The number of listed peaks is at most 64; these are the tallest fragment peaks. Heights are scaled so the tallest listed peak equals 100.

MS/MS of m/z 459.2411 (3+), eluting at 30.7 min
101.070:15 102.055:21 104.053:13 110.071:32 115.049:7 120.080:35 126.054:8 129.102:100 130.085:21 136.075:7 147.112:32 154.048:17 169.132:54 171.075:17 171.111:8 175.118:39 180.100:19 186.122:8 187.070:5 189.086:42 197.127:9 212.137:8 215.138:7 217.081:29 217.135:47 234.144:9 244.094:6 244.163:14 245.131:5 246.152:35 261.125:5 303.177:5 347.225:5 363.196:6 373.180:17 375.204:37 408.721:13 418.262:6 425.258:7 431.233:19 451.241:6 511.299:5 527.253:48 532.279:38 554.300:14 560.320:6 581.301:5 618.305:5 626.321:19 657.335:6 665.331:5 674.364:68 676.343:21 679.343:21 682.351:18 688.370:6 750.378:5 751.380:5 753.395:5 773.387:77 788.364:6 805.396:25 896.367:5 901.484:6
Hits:
1. RPKEDAFTQQR, 0.99
PTMs: none
Explained intensity: 18%
Backbone bonds with an ion: 7 of 10
Order not fixed by the main ion series: R1-E4
Fragment ions: {"101.070": "immonium Q", "102.055": "immonium E", "120.080": "immonium F", "175.118": "y1", "303.177": "y2", "431.233": "y3", "511.299": "b4", "532.279": "y4", "626.321": "b5", "679.343": "y5", "750.378": "y6"}

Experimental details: The biological material was derived from Saccharomyces cerevisiae. Experimental condition: material: whole cell lysate, affinity pulldown eluate; medium: YPD; time: mid-exponential phase. The digest was prepared with trypsin. The instrument was Q Exactive.